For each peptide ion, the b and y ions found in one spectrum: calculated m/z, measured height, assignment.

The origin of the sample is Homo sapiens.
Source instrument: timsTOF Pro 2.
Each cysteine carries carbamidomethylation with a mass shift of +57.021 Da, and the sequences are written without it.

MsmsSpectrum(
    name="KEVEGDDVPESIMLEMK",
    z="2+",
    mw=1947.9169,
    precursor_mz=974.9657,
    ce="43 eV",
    m_z=np.array([486.256, 773.331, 872.400, 651.320, 520.280, 1077.532, 1429.651, 658.304, 1176.600, 1291.627]),
    abundance=np.array([100, 73, 71, 53, 43, 43, 40, 39, 34, 26]),
    annotation=["b4", "b7", "b8", "y5", "y4", "y9", "b13", "b6", "y10", "y11"]
)

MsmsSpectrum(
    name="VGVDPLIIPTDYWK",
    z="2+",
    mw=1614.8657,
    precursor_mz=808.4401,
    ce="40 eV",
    m_z=np.array([809.383, 807.497, 1035.551, 694.413, 1148.635, 256.166, 333.192, 581.329, 922.467, 496.255, 371.193, 611.282, 468.245, 1120.625, 1245.688, 1360.715, 1459.783]),
    abundance=np.array([100, 66, 57, 50, 42, 39, 37, 36, 35, 34, 31, 28, 27, 27, 19, 18, 14]),
    annotation=["y6", "b8", "y8", "b7", "y9", "b3", "y2", "b6", "y7", "y3", "b4", "y4", "b5", "b11", "y10", "y11", "y12"]
)

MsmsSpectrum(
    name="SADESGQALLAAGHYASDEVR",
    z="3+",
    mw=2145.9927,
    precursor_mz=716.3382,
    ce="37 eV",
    m_z=np.array([872.934, 588.276, 829.418, 701.360, 986.948, 736.878, 644.818, 517.239, 1104.507, 800.908, 403.146, 605.289, 274.103, 403.230, 490.178, 815.379, 839.389, 859.379, 1033.470, 1175.544, 1472.749, 1401.712, 1629.750, 676.326, 976.448, 994.969, 1043.500, 937.456, 1288.628, 547.199]),
    abundance=np.array([100, 94, 84, 72, 59, 56, 49, 47, 44, 41, 40, 40, 38, 37, 35, 34, 34, 34, 34, 31, 29, 28, 27, 25, 25, 25, 22, 20, 16, 8]),
    annotation=["y17(2+)", "y11(2+)", "y16(2+)", "y13(2+)", "b20(2+)", "y14(2+)", "y12(2+)", "y9(2+)", "y10", "y15(2+)", "b4", "y5", "b3", "y3", "b5", "b17(2+)", "y7", "b9", "y9", "y11", "y14", "y13", "b17", "y6", "y8", "y19(2+)", "b11", "y18(2+)", "y12", "b6"]
)

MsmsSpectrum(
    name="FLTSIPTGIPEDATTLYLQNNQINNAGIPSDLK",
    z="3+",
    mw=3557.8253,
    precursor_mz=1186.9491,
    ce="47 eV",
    m_z=np.array([562.324, 729.414, 559.309, 1499.262, 930.529, 1342.689]),
    abundance=np.array([100, 99, 87, 61, 47, 35]),
    annotation=["b5", "y7", "y5", "y28(2+)", "b9", "b13"]
)

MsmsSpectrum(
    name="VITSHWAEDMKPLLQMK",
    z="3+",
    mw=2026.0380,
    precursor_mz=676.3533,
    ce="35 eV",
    m_z=np.array([729.433, 652.341, 429.267, 365.220, 811.424, 857.528, 616.823, 813.910, 1039.484, 494.788, 538.298, 907.950, 988.568, 857.426, 519.296, 1103.595, 401.239, 940.974, 1298.620, 1170.525, 745.381, 724.378, 632.380, 924.457, 795.415]),
    abundance=np.array([100, 67, 54, 47, 47, 46, 43, 43, 42, 39, 39, 35, 35, 34, 32, 30, 30, 28, 25, 25, 24, 23, 22, 22, 15]),
    annotation=["y6", "y11(2+)", "y7(2+)", "y6(2+)", "b14(2+)", "y7", "y10(2+)", "y13(2+)", "b9", "y8(2+)", "b5", "y15(2+)", "y8", "y14(2+)", "y4", "y9", "b4", "b16(2+)", "b11", "b10", "y12(2+)", "b6", "y5", "b8", "b7"]
)

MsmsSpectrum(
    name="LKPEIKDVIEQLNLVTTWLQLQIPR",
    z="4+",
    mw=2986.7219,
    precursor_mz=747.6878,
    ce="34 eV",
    m_z=np.array([867.541, 626.398, 1061.101, 1053.620, 1181.673, 754.457, 513.314, 867.014]),
    abundance=np.array([100, 74, 65, 41, 30, 25, 24, 10]),
    annotation=["y7", "y5", "b18(2+)", "y8", "b20(2+)", "y6", "y4", "b15(2+)"]
)

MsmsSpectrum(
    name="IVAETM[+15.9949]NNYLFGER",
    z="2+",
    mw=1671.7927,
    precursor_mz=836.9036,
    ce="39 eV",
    m_z=np.array([784.399, 361.183, 1052.472, 1012.485, 1159.520, 1369.646, 508.251, 304.162, 898.442, 1460.647, 1165.556, 1260.568]),
    abundance=np.array([100, 67, 64, 57, 55, 52, 50, 44, 44, 33, 31, 27]),
    annotation=["y6", "y3", "b9", "y8", "y9", "b12", "y4", "y2", "y7", "y12", "b10", "y10"]
)

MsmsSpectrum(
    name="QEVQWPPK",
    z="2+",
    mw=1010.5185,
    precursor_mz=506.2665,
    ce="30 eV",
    m_z=np.array([671.315, 244.166, 341.218, 754.425, 883.467]),
    abundance=np.array([100, 80, 75, 47, 8]),
    annotation=["b5", "y2", "y3", "y6", "y7"]
)

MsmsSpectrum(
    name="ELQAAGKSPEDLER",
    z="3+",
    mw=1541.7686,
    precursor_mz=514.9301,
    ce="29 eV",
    m_z=np.array([423.204, 586.799, 845.400, 551.280, 379.688, 532.273, 417.246, 758.368, 650.828, 515.762, 973.495, 661.315, 570.288, 882.468, 1101.553, 1030.516]),
    abundance=np.array([100, 91, 83, 75, 62, 60, 57, 56, 52, 47, 47, 46, 46, 46, 44, 42]),
    annotation=["y7(2+)", "y11(2+)", "y7", "y10(2+)", "y6(2+)", "y4", "y3", "y6", "y12(2+)", "y9(2+)", "y8", "y5", "b6", "b9", "y10", "y9"]
)

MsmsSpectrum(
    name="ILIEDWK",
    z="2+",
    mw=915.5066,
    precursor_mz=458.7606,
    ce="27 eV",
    m_z=np.array([803.430, 690.346, 333.192, 577.262, 448.219, 469.302]),
    abundance=np.array([100, 95, 36, 35, 31, 11]),
    annotation=["y6", "y5", "y2", "y4", "y3", "b4"]
)

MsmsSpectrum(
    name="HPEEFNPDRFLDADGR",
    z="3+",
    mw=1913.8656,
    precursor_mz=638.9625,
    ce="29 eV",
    m_z=np.array([232.140, 638.307, 840.884, 776.363, 889.411, 235.119, 418.204, 966.395]),
    abundance=np.array([100, 91, 83, 80, 72, 53, 52, 46]),
    annotation=["y2", "y11(2+)", "y14(2+)", "y13(2+)", "y15(2+)", "b2", "y4", "b8"]
)

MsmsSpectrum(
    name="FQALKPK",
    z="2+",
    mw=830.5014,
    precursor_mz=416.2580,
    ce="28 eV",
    m_z=np.array([244.166, 556.382, 372.261, 485.345, 347.171, 276.134, 684.440]),
    abundance=np.array([100, 77, 63, 63, 60, 51, 40]),
    annotation=["y2", "y5", "y3", "y4", "b3", "b2", "y6"]
)

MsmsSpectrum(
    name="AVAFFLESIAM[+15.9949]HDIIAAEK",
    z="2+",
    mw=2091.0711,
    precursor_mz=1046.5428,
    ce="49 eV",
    m_z=np.array([1443.715, 1196.602, 896.484, 536.287, 531.314, 242.150, 778.413, 865.445]),
    abundance=np.array([100, 92, 88, 85, 82, 78, 70, 46]),
    annotation=["y13", "b11", "y8", "b5", "y5", "b3", "b7", "b8"]
)

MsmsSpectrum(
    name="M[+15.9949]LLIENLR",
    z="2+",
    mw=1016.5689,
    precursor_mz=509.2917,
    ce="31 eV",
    m_z=np.array([757.457, 531.289, 644.373, 402.246, 374.211, 870.541, 288.203, 261.127]),
    abundance=np.array([100, 68, 58, 24, 23, 22, 18, 16]),
    annotation=["y6", "y4", "y5", "y3", "b3", "y7", "y2", "b2"]
)